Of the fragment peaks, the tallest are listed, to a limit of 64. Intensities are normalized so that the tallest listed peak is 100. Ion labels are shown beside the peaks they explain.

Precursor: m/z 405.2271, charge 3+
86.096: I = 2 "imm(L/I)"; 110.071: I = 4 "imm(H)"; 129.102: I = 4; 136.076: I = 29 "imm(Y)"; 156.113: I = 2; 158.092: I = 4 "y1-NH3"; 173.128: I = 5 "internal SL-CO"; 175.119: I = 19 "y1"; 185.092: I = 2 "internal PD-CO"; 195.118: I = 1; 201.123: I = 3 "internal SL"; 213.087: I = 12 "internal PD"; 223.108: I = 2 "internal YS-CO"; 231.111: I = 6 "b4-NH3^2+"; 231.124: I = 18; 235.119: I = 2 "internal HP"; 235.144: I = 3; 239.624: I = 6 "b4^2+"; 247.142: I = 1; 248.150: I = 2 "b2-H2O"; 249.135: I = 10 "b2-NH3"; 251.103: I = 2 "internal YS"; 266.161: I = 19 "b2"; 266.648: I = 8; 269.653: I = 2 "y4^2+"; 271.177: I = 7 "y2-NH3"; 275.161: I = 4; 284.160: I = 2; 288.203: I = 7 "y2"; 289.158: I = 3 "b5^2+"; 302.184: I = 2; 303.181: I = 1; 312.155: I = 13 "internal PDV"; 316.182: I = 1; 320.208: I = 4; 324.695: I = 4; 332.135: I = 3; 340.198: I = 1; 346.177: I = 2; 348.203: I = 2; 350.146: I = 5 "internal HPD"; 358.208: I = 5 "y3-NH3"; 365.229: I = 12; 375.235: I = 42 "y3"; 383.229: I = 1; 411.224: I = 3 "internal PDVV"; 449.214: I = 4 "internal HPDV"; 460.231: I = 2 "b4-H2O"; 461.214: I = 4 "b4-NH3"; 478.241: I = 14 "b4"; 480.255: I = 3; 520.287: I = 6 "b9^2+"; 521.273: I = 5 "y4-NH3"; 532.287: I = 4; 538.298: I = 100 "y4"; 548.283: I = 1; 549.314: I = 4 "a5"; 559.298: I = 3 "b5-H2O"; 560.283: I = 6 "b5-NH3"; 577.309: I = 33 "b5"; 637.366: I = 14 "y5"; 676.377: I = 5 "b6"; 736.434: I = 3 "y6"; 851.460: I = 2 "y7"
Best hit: KHPDVVYSLR [99%]
Modified residues: none
Chemical formula: C55H88N16O15
Explained intensity: 83%
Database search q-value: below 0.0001
Observed mass: 1212.659 Da

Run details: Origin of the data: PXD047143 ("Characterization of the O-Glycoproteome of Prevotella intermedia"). The sample analysed here came from Prevotella intermedia ATCC 25611 = DSM 20706. The sample: strain: ATCC 25611. Proteins were subjected to digestion with trypsin. Recorded on Orbitrap Fusion Lumos.